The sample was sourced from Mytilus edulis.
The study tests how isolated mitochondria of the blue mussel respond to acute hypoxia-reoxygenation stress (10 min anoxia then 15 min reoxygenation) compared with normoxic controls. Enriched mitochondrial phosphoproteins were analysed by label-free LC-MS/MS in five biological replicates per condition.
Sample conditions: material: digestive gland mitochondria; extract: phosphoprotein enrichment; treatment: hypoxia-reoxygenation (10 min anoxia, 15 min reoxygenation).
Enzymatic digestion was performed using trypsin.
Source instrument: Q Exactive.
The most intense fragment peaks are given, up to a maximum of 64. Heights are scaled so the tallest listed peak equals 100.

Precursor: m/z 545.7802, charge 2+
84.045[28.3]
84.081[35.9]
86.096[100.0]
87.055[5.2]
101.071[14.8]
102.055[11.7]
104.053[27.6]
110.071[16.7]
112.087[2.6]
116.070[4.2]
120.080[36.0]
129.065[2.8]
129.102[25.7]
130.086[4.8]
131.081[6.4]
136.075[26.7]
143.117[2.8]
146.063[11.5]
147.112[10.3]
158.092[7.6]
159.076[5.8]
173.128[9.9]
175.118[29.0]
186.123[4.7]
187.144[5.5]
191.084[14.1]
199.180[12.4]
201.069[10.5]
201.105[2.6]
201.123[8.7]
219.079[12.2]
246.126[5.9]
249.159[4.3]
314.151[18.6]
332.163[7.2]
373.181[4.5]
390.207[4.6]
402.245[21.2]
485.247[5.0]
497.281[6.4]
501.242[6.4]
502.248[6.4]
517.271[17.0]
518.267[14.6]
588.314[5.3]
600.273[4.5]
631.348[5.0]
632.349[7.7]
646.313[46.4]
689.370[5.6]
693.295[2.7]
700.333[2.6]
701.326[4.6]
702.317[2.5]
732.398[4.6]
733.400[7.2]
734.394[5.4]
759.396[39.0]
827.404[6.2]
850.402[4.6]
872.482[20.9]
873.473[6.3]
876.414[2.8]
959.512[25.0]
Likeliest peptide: MSLIEDQVR, probability 0.99
Modified residues: none
Molecular formula: C45H79N13O16S
Calculated mass: 1089.5488 Da
Error: -2.7 ppm
Share of listed intensity explained: 57%
Cleavages seen: 7 of 8
Precursor neutral mass: 1089.546 Da
Order not fixed by the main ion series: Q7-V8
Fragment assignments:
84.045[28.3] "immonium E-18"
84.081[35.9] "none"
86.096[100.0] "immonium L/I"
87.055[5.2] "none"
101.071[14.8] "immonium Q"
102.055[11.7] "immonium E"
104.053[27.6] "immonium M"
110.071[16.7] "none"
112.087[2.6] "immonium R-17"
116.070[4.2] "none"
120.080[36.0] "none"
129.065[2.8] "none"
129.102[25.7] "none"
130.086[4.8] "none"
131.081[6.4] "none"
136.075[26.7] "none"
143.117[2.8] "none"
146.063[11.5] "none"
147.112[10.3] "none"
158.092[7.6] "y1-17"
159.076[5.8] "none"
173.128[9.9] "int(SL-28)"
175.118[29.0] "y1"
186.123[4.7] "none"
187.144[5.5] "none"
191.084[14.1] "a2"
199.180[12.4] "none"
201.069[10.5] "b2-18"
201.105[2.6] "none"
201.123[8.7] "int(SL)"
219.079[12.2] "b2"
246.126[5.9] "none"
249.159[4.3] "none"
314.151[18.6] "b3-18"
332.163[7.2] "b3"
373.181[4.5] "none"
390.207[4.6] "none"
402.245[21.2] "y3"
485.247[5.0] "none"
497.281[6.4] "none"
501.242[6.4] "none"
502.248[6.4] "none"
517.271[17.0] "y4"
518.267[14.6] "none"
588.314[5.3] "none"
600.273[4.5] "none"
631.348[5.0] "none"
632.349[7.7] "none"
646.313[46.4] "y5"
689.370[5.6] "none"
693.295[2.7] "none"
700.333[2.6] "none"
701.326[4.6] "none"
702.317[2.5] "none"
732.398[4.6] "none"
733.400[7.2] "none"
734.394[5.4] "none"
759.396[39.0] "y6"
827.404[6.2] "none"
850.402[4.6] "none"
872.482[20.9] "y7"
873.473[6.3] "none"
876.414[2.8] "none"
959.512[25.0] "y8"